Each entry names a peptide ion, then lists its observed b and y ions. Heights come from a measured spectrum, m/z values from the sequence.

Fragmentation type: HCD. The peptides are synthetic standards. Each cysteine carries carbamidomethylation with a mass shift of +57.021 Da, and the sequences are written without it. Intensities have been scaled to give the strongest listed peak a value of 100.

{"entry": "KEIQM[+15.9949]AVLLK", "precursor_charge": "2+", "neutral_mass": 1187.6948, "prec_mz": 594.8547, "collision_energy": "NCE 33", "MZ": [147.11, 258.14, 260.20, 323.67, 359.18, 371.23, 373.28, 408.72, 409.74, 472.35, 499.29, 521.80, 543.39, 646.32, 690.42, 717.36, 816.43, 818.48, 929.51, 931.56, 1042.60, 1060.61], "y": [100, 18, 76, 28, 17, 19, 37, 8, 3, 9, 11, 3, 13, 13, 17, 44, 72, 18, 62, 32, 18, 27], "ann": ["y1", "b2", "y2", "b5 2+", "b6 2+", "b3", "y3", "b7 2+", "y7 2+", "y4", "b4", "b9 2+", "y5", "b5", "y6", "b6", "b7", "y7", "b8", "y8", "b9", "y9"]}

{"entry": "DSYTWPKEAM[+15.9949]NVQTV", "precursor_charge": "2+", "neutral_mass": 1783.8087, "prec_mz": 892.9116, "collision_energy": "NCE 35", "MZ": [118.09, 203.07, 219.13, 347.19, 366.13, 467.18, 613.26, 653.26, 670.28, 1007.45, 1078.48, 1132.57, 1225.52, 1339.56], "y": [40, 26, 72, 19, 43, 100, 6, 8, 12, 18, 15, 28, 9, 12], "ann": ["y1", "b2", "y2", "y3", "b3", "b4", "b10 2+", "b5", "b11 2+", "b8", "b9", "y10", "b10", "b11"]}

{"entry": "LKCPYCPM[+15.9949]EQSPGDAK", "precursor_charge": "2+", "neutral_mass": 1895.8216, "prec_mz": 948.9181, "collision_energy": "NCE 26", "MZ": [147.11, 218.15, 242.19, 402.22, 487.25, 574.28, 662.33, 702.34, 748.31, 822.36, 828.33, 840.35, 892.38, 1075.47, 1195.49, 1235.50, 1410.59, 1495.62], "y": [3, 39, 23, 73, 30, 13, 5, 4, 17, 18, 100, 6, 5, 41, 3, 10, 12, 39], "ann": ["y1", "y2", "b2", "b3", "y5", "y6", "b5", "y7", "y13 2+", "b6", "y14 2+", "b14 2+", "y15 2+", "y10", "b9", "y11", "b11", "y13"]}

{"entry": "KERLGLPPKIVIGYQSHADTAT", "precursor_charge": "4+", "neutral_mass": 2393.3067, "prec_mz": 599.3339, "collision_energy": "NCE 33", "MZ": [120.07, 191.10, 349.22, 397.75, 446.27, 478.21, 510.32, 565.01, 566.86, 584.35, 616.40, 639.71, 663.39, 672.94, 688.35, 697.44, 701.45, 701.73, 735.41, 759.09, 782.98, 794.49, 847.01, 890.53, 891.54, 1019.64], "y": [100, 7, 6, 30, 14, 2, 56, 2, 56, 4, 61, 7, 9, 35, 3, 51, 11, 36, 20, 5, 6, 7, 4, 6, 5, 8], "ann": ["y1", "y2", "b6 2+", "b7 2+", "b8 2+", "y5", "b9 2+", "b15 3+", "b10 2+", "b5", "b11 2+", "b17 3+", "b18 3+", "b12 2+", "y13 2+", "b6", "b13 2+", "b19 3+", "b20 3+", "b21 3+", "b14 2+", "b7", "b15 2+", "b16 2+", "b8", "b9"]}